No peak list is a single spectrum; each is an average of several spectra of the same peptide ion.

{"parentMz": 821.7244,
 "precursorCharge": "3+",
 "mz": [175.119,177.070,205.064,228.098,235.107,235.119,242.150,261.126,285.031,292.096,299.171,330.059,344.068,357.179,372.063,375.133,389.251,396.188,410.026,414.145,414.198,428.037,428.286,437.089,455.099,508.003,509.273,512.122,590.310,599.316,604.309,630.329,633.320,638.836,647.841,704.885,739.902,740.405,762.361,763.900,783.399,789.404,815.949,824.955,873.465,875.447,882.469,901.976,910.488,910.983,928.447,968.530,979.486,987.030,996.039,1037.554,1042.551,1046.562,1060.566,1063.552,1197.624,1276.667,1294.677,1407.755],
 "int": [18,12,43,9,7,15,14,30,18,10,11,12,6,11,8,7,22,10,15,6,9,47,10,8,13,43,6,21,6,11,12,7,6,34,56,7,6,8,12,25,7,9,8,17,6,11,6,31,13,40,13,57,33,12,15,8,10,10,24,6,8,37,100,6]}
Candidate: M[Oxidation]GST[Phospho]GIGN[Deamidated]GIAIPHGKLEEDTLR - tentative / M[Oxidation]GS[Phospho]TGIGN[Deamidated]GIAIPHGKLEEDTLR - tentative
From protein: Nitrogen regulatory protein (ptsN, P69829)
Protein's organism: Escherichia coli
What each peak is (first sequence):
m/z 175.119: y1 +R
m/z 389.251: y3 +TL
m/z 633.320: y5 +ED
m/z 762.361: y6 +E
m/z 875.447: y7 +L
m/z 1060.566: y9 +GK
m/z 1197.624: y10 +H
m/z 599.316: y10^2+
m/z 1294.677: y11 +P
m/z 647.841: y11^2+
m/z 1407.755: y12 +I
m/z 739.902: y13^2+ +A
m/z 824.955: y15^2+ +GI
m/z 882.469: y16^2+ +N[Deamidated]
m/z 910.983: y17^2+ +G
m/z 996.039: y19^2+ +GI
m/z 205.064: b2 +M[Oxidation]G
m/z 292.096: b3 +S
m/z 1042.551: y9-18
m/z 590.310: y10-18^2+
m/z 1276.667: y11-18
m/z 638.836: y11-18^2+
m/z 815.949: y15-18^2+
m/z 873.465: y16-18^2+
m/z 901.976: y17-18^2+
m/z 987.030: y19-18^2+
m/z 1037.554: y20-98^2+
m/z 228.098: b3-64
m/z 375.133: b4-98
m/z 455.099: b4-18
m/z 512.122: b5-18
m/z 177.070: a2
m/z 235.119: internal PH
m/z 242.150: internal GIA
m/z 357.179: internal N[Deamidated]GIA
m/z 740.405: y13^2+ 13C

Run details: Organism(s): Escherichia coli. Precursor fragmentation: HCD.